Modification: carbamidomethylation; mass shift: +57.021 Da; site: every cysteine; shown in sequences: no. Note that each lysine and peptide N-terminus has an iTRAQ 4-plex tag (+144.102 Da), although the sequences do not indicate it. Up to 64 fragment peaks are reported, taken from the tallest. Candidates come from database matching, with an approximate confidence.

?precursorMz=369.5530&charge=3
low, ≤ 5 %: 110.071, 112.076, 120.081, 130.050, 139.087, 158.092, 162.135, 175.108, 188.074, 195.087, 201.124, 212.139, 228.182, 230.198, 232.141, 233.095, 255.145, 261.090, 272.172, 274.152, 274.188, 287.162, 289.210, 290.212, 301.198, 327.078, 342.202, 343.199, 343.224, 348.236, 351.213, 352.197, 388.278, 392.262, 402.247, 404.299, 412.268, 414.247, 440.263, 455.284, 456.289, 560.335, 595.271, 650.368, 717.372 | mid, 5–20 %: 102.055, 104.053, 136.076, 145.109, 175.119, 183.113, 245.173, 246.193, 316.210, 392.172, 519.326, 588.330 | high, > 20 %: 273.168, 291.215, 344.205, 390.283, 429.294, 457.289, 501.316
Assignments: y1 +K = 291.215 | y2 +V = 390.283 | y3 +E = 519.326 | y4 +M = 650.368 | b1 +Q = 273.168 | b2 +A = 344.205 | b3 +L = 457.289 | b4 +M = 588.330 | b5 +E = 717.372 | y1-NH3 = 274.188 | y3-H2O = 501.316 | b3-NH3 = 440.263 | a1 = 245.173 | a2 = 316.210 | a3 = 429.294 | a4 = 560.335 | internal ME-CO = 233.095 | internal ME = 261.090 | E immonium = 102.055 | M immonium = 104.053 | cleaved tag = 145.109
Call: QALMEVK
Reliability: 0.99
Modifications: only the fixed ones; Elemental formula: C43[13C]6H87N11[15N]2O13S; Error: -3.4 ppm; Intensity explained: 77%; Bond coverage: 6 of 6; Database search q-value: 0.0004; Source protein: Hexokinase-1 (Hk1, P17710); Position in protein: 538-544; Precursor neutral mass: 1105.637 Da; Residues whose order the peaks leave open: none

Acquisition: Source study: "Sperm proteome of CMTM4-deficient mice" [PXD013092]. Origin (species): Mus musculus. Recorded for this sample: material: sperm; itraq mix: Cmtm4 knockout and wild type. Peptides were generated by digestion with trypsin. The instrument used was Q Exactive.